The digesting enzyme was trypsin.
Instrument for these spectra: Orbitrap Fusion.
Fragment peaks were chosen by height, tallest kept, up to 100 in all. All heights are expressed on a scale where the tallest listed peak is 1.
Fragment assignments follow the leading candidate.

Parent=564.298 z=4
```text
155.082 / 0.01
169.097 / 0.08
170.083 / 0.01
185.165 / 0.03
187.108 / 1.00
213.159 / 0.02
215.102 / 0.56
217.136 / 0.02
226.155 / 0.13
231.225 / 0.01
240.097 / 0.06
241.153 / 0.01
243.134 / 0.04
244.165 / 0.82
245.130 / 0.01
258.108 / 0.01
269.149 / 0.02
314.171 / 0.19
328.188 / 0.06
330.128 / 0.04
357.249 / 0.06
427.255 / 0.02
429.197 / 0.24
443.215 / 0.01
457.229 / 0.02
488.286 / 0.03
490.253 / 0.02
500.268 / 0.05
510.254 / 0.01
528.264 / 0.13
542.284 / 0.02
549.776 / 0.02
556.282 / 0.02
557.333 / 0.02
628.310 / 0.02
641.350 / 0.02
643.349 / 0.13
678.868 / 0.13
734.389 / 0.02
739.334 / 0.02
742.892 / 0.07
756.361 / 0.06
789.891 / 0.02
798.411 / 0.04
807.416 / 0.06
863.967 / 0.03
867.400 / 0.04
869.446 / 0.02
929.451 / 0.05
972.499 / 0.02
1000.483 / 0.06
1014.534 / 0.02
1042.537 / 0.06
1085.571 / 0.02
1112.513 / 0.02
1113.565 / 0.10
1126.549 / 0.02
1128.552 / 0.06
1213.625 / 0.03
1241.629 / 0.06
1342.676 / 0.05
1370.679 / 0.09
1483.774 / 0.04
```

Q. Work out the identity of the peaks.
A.
  187.108 a2
  244.165 y2
  215.102 b2
  429.197 b4
  314.171 b3
  528.264 b5
  643.349 y11 2+
  678.868 y12 2+
  226.155 y2-H2O
  742.892 y13 2+
  240.097 internal EQ-H2O
  807.416 y14 2+
  328.188 internal DVL
  357.249 y3
  500.268 a5
  243.134 internal LE
  798.411 y14-H2O 2+
  185.165 internal VL-CO
  863.967 y15 2+
  488.286 y4
  734.389 y13-NH3 2+
  641.350 b6
  457.229 internal DVLE
  213.159 internal VL
  427.255 internal VDVL
  217.136 internal IM-CO
  510.254 b5-H2O
  258.108 internal EQ
  245.130 internal IM

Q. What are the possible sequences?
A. DVVDVLEQAGDRLDQIMIPK (99%)